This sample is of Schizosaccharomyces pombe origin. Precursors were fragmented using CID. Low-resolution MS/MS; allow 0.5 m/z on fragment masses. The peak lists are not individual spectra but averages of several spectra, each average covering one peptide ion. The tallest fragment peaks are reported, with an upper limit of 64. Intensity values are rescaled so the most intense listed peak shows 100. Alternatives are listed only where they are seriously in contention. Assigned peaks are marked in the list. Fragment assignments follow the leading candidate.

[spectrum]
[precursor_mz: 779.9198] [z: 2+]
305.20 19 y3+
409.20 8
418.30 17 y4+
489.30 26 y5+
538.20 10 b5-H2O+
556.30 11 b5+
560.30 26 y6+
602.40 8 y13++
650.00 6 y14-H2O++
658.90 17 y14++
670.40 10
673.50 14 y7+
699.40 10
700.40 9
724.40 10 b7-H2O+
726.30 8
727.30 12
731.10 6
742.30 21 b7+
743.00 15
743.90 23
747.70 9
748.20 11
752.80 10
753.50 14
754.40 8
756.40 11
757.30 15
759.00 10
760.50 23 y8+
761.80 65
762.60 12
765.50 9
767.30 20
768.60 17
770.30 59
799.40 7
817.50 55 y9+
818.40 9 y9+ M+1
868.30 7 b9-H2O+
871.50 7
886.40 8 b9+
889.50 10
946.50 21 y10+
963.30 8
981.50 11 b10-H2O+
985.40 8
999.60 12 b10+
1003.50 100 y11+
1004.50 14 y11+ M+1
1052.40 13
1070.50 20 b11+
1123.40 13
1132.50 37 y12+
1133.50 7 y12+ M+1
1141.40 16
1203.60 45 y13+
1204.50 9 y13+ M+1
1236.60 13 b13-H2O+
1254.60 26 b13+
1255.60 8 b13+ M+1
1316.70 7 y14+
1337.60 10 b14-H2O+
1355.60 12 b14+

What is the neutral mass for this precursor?
1557.825 Da, calculated as (m/z − 1.00728) × 2.

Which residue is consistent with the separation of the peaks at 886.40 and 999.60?
The peaks are 113.20 apart, matching leucine or isoleucine (L/I) with residue mass 113.08.

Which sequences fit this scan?
ELIAEGEGSLAALTGK
Confidence: high

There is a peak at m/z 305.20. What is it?
For m/z 305.20, the assignment is y3+: the last 3 residues (TGK), charge 1+.

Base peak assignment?
That's y11+ at m/z 1003.50, in other words the last 11 residues (GEGSLAALTGK), charge 1+.